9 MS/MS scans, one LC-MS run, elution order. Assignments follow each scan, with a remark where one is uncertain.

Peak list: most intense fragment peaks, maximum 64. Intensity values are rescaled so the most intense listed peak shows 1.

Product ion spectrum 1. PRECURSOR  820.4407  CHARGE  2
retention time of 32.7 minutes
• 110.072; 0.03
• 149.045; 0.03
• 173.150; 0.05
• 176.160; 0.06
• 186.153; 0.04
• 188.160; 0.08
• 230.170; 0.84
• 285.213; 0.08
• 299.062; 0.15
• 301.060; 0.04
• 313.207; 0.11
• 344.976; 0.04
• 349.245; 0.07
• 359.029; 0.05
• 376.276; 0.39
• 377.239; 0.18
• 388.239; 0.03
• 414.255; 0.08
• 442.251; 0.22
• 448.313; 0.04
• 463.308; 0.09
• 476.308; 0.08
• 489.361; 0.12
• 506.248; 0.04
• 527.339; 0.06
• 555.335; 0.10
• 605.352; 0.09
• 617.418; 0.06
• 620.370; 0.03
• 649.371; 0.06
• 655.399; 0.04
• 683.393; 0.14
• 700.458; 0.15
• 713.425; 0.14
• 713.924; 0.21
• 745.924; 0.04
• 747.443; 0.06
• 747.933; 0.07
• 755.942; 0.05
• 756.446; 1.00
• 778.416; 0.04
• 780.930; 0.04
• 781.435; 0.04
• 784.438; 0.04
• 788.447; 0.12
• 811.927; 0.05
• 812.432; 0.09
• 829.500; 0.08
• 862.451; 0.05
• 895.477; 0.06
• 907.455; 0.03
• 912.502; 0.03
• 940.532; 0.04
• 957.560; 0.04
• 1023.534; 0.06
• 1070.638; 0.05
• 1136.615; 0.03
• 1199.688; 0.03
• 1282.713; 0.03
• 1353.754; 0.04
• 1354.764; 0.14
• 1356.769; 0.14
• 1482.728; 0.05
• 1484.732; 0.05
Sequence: (+229.16)-FVEQEEGESK(+229.16) [0.90]
Modifications: a TMT 6/10/11-plex tag on the N-terminus and a TMT 6/10/11-plex tag on K10
Precursor error: +9.9 ppm
Matched intensity: 32%
Precursor neutral mass: 1638.867 Da
Cleavage: one end was not made by the enzyme
Ion assignments:
230.170 whole tag
349.245 a1
376.276 y1
377.239 b1
448.313 a2
463.308 y2
476.308 b2
605.352 b3
649.371 y4
778.416 y5
811.927 parent-17^2
812.432 parent-17^2+i
862.451 b5
907.455 y6

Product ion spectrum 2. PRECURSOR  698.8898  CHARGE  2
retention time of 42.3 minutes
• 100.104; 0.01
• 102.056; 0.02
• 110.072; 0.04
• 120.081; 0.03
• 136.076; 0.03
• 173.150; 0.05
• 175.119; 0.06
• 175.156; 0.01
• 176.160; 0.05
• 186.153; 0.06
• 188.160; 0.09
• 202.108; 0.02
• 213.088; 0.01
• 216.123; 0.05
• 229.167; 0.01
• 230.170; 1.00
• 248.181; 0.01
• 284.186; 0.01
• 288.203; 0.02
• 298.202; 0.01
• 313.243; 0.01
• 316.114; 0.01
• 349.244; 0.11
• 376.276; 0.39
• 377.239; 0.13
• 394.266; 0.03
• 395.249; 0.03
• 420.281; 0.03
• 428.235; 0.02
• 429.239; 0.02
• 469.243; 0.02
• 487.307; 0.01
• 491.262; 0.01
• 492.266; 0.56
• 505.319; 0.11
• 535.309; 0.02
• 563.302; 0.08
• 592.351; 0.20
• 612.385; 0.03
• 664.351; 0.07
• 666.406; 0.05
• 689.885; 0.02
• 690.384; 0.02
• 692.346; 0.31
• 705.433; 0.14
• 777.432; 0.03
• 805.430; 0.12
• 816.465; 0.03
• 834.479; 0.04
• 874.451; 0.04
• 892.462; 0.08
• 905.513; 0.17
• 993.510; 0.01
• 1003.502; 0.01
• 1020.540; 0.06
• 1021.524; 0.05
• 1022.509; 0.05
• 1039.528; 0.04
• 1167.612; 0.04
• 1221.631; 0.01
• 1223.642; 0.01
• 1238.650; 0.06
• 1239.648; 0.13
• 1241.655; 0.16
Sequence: (+229.16)-FDAELSEK(+229.16) [0.99]
Modifications: a TMT 6/10/11-plex tag on the N-terminus and a TMT 6/10/11-plex tag on K8
Precursor error: -0.1 ppm
Matched intensity: 73%
Precursor neutral mass: 1395.765 Da
Cleavage: one end was not made by the enzyme
Ion assignments:
102.056 E immonium
120.081 F immonium
230.170 whole tag
316.114 internal DAE
349.244 a1
376.276 y1
377.239 b1
487.307 y2-18
492.266 b2
505.319 y2
535.309 a3
563.302 b3
592.351 y3
664.351 a4
689.885 parent-18^2
690.384 parent-17^2
692.346 b4
705.433 y4
777.432 a5
805.430 b5
816.465 y5-18
834.479 y5
874.451 b6-18
892.462 b6
905.513 y6
1003.502 b7-18
1020.540 y7

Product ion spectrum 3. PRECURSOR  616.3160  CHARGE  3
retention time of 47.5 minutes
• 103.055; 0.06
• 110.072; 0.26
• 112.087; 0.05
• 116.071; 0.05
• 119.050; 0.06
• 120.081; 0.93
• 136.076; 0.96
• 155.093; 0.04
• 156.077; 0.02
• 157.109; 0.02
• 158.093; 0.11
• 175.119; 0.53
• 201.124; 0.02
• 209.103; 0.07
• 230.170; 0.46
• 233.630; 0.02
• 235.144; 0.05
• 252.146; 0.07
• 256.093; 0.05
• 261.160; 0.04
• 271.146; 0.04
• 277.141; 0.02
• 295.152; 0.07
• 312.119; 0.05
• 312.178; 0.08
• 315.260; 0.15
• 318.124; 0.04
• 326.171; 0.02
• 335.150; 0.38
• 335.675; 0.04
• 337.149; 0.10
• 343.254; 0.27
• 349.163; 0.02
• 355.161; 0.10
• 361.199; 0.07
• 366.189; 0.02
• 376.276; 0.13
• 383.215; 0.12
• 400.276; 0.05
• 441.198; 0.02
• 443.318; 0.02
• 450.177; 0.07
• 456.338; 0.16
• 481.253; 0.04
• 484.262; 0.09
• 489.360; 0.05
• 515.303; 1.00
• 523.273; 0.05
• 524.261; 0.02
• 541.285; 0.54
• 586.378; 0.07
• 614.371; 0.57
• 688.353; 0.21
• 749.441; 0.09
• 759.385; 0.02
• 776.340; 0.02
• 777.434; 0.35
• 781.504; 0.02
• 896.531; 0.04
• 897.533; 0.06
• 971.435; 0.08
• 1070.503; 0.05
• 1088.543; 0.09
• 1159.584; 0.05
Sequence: (+229.16)-LGDVYVN(-17.03)DAFGTAHR [0.70]
Precursor neutral mass: 1845.926 Da
Ion assignments:
110.072 H immonium
112.087 R-17 immonium
120.081 F immonium
136.076 Y immonium
157.109 y1-18
158.093 y1-17
175.119 y1
209.103 internal AH
230.170 whole tag
233.630 y4-18^2
271.146 y5^2
295.152 y2-17
312.119 internal VN(-17.03)D
312.178 y2
315.260 a1
335.675 y6-18^2
343.254 b1
366.189 y3-17
383.215 y3
400.276 b2
484.262 y4
515.303 b3
523.273 y5-18
524.261 y5-17
541.285 y5
586.378 a4
614.371 b4
688.353 y6
749.441 a5
759.385 y7
777.434 b5
971.435 y9
1070.503 y10
1088.543 b8
1159.584 b9

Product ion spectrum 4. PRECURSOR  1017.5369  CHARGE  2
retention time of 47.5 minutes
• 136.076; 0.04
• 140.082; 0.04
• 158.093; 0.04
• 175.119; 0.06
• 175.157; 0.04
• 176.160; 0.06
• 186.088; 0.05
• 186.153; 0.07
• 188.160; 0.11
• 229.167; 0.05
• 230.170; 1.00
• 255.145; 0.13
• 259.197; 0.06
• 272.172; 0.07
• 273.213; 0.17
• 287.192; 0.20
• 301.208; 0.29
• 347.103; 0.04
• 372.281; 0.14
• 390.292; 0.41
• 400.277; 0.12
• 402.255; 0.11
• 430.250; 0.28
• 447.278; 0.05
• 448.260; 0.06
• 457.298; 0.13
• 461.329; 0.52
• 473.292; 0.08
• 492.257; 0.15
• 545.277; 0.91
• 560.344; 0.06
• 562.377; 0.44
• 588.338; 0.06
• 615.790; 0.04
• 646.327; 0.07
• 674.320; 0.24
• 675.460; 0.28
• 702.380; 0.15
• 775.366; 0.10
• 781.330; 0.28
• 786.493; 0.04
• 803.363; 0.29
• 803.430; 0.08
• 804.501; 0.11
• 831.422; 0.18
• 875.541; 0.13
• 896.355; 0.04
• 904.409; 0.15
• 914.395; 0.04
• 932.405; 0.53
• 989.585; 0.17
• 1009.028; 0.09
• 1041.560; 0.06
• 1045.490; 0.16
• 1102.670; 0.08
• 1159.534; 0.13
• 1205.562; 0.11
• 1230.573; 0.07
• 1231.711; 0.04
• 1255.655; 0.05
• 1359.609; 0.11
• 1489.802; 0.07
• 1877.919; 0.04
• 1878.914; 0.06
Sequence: none found
Precursor neutral mass: 2033.059 Da

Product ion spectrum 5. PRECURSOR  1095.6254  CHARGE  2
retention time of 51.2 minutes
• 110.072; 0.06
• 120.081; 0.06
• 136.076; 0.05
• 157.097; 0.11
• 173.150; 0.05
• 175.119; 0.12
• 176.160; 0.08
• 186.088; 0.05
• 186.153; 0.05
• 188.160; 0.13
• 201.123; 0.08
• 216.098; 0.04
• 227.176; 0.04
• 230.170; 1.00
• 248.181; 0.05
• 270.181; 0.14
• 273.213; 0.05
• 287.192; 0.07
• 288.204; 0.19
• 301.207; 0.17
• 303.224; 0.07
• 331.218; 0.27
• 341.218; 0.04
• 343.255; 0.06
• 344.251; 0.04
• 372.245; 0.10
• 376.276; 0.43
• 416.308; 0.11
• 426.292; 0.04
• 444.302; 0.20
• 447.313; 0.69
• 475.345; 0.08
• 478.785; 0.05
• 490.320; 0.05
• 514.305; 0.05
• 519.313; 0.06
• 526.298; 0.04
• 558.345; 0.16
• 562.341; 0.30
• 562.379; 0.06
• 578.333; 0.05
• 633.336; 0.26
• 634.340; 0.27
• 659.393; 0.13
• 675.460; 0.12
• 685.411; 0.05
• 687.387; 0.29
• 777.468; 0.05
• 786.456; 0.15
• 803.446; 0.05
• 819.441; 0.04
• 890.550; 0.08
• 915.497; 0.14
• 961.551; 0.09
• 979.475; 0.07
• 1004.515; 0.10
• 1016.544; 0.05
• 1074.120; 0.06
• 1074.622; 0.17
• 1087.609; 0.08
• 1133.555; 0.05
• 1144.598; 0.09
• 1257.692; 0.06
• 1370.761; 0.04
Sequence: (+229.16)-TINEVETQILTRDAK(+229.16) picked at isotope +1 [0.85]
Modifications: a TMT 6/10/11-plex tag on the N-terminus and a TMT 6/10/11-plex tag on K15
Matched intensity: 52%
Precursor neutral mass: 2189.236 Da (M+1 peak)
Ion assignments:
230.170 whole tag
303.224 a1
331.218 b1
376.276 y1
416.308 a2
426.292 b2-18
444.302 b2
447.313 y2
558.345 b3
562.341 y3
659.393 a4
687.387 b4
786.456 b5
915.497 b6
1016.544 b7
1144.598 b8
1257.692 b9
1370.761 b10

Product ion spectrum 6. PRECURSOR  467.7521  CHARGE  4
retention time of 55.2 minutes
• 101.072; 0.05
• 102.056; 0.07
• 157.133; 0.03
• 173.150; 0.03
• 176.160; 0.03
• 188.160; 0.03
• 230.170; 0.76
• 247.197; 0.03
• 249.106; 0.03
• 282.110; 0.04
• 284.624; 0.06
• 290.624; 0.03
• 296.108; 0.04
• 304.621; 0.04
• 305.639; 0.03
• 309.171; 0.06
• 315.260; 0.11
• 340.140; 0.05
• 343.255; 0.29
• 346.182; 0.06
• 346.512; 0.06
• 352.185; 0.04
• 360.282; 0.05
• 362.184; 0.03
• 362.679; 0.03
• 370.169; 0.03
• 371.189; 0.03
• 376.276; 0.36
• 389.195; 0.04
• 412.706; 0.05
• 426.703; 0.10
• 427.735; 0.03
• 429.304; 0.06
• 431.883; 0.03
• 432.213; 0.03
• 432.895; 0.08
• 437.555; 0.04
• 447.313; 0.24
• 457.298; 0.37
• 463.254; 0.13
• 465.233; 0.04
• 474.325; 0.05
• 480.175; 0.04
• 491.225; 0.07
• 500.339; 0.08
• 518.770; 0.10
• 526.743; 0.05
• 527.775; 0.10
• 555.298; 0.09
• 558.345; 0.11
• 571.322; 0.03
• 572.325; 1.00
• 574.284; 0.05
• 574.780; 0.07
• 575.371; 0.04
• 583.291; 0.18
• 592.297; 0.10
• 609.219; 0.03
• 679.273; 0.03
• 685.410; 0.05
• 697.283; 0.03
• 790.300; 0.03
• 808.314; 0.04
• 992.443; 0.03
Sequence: unassigned
Precursor neutral mass: 1866.979 Da

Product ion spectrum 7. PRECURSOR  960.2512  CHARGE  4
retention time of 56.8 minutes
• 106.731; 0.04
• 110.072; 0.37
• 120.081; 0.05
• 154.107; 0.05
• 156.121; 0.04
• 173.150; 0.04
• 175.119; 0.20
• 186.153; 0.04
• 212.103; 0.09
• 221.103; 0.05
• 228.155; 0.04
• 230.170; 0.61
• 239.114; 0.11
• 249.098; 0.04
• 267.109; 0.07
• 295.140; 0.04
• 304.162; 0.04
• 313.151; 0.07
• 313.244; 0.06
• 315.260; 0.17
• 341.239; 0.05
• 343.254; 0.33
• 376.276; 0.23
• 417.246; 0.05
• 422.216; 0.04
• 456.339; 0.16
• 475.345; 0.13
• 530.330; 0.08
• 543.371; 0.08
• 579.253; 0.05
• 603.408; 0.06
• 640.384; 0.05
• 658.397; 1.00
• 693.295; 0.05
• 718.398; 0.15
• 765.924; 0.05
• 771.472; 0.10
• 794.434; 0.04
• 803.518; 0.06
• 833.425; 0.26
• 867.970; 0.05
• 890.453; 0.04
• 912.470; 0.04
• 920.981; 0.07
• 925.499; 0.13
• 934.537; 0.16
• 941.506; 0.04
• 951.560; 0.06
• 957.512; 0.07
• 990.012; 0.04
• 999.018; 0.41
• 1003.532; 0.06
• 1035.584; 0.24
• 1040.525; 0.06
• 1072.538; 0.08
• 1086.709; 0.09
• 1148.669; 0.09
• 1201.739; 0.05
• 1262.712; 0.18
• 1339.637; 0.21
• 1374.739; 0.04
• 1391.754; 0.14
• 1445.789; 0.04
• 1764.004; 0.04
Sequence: (+229.16)-ILSDPSDDTK(+229.16)GFFDPNTHENLTYLQLLER picked at isotope +1 [0.85]; else (+229.16)-ILSDPSDDTK(+229.16)GFFDPNTHENLTYQLLLER picked at isotope +1 [0.10]
The peaks leave doubt about the order of one residue pair.
Modifications: a TMT 6/10/11-plex tag on the N-terminus and a TMT 6/10/11-plex tag on K10
Matched intensity: 73%
Precursor neutral mass: 3836.976 Da (M+1 peak)
Ion assignments for the first candidate:
110.072 H immonium
120.081 F immonium
175.119 y1
212.103 internal PN
221.103 internal TH-18
230.170 whole tag
239.114 internal TH
249.098 internal HE-18
267.109 internal HE
295.140 internal PNT-18
304.162 y2
313.151 internal PNT
315.260 a1
343.254 b1
417.246 y3
456.339 b2
530.330 y4
543.371 b3
579.253 internal PNTHE
640.384 b4-18
658.397 b4
693.295 internal PNTHEN
765.924 b10^2
771.472 y6
794.434 b11^2
867.970 b12^2
912.470 y15-17^2
920.981 y15^2
934.537 y7
941.506 b13^2
957.512 b7
990.012 b14-18^2
999.018 b14^2
1035.584 y8
1072.538 b8
1148.669 y9
1262.712 y10
1374.739 y11-17
1391.754 y11

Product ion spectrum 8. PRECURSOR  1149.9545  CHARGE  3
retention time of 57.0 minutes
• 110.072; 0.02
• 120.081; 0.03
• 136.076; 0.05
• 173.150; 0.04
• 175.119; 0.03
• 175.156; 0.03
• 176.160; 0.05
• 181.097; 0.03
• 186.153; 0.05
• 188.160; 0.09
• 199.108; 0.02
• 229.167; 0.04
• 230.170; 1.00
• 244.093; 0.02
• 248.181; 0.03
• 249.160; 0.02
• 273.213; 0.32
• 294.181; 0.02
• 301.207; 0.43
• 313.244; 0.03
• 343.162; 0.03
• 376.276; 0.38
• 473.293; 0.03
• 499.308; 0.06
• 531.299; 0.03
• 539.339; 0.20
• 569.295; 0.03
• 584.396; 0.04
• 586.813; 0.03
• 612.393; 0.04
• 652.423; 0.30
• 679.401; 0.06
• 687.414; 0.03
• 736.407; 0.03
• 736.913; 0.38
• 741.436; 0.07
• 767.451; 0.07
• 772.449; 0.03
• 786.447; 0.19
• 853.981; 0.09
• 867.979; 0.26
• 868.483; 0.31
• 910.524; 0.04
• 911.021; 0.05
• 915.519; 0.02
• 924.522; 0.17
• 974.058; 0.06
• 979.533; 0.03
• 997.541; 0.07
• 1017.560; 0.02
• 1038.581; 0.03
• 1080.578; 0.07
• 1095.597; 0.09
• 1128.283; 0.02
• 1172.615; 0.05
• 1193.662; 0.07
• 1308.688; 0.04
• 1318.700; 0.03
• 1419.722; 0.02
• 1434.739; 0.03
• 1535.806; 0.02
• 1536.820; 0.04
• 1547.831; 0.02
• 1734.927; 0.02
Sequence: (+229.16)-APTIEQMK(+229.16)DVYIVQDLM(+15.99)ETDLYK(+229.16) picked at isotope +1 [0.99]
Modifications: a TMT 6/10/11-plex tag on the N-terminus, a TMT 6/10/11-plex tag on K8, oxidation on M17 and a TMT 6/10/11-plex tag on K23
Matched intensity: 82%
Precursor neutral mass: 3446.842 Da (M+1 peak)
Ion assignments:
136.076 Y immonium
181.097 internal PT-18
199.108 internal PT
230.170 whole tag
244.093 internal QD
273.213 a1
301.207 b1
343.162 internal VQD
376.276 y1
473.293 internal K(+229.16)D
499.308 b3
539.339 y2
569.295 internal PTIEQ
584.396 a4
612.393 b4
652.423 y3
679.401 b8^2
736.913 b9^2
741.436 b5
767.451 y4
786.447 b10^2
867.979 b11^2
868.483 b11^2+i
915.519 b12-18^2
924.522 b12^2
974.058 b13^2
979.533 y6-18
997.541 y6
1080.578 y7-64
1095.597 b15^2
1128.283 parent-64^3
1193.662 y8-64
1308.688 y9-64

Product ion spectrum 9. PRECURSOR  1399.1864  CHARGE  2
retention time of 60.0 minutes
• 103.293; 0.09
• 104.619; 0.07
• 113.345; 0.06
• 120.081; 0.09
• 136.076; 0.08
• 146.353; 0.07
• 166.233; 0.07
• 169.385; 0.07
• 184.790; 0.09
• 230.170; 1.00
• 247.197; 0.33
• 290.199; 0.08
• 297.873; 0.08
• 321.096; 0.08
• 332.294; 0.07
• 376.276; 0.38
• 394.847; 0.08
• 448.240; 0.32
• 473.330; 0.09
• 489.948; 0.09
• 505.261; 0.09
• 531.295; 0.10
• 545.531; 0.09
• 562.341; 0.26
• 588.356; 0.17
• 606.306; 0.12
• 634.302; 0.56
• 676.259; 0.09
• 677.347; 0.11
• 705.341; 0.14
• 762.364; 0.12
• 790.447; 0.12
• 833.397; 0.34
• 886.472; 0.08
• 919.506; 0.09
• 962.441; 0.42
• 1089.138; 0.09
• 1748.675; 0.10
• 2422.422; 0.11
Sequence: (+229.16)-W(+31.99)GEAGAEYVVESTGVFTTM(+15.99)EK(+229.16) [0.40]
Precursor neutral mass: 2796.358 Da
Ion assignments:
120.081 F immonium
136.076 Y immonium
230.170 whole tag
376.276 y1
448.240 b1
505.261 b2
588.356 y3-64
606.306 a3
634.302 b3
677.347 a4
705.341 b4
762.364 b5
790.447 y5-64
833.397 b6
962.441 b7

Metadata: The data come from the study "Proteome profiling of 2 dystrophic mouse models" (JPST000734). This sample is of Mus musculus origin. For digestion, trypsin was used. The spectra come from Q Exactive, and fragmentation was by HCD.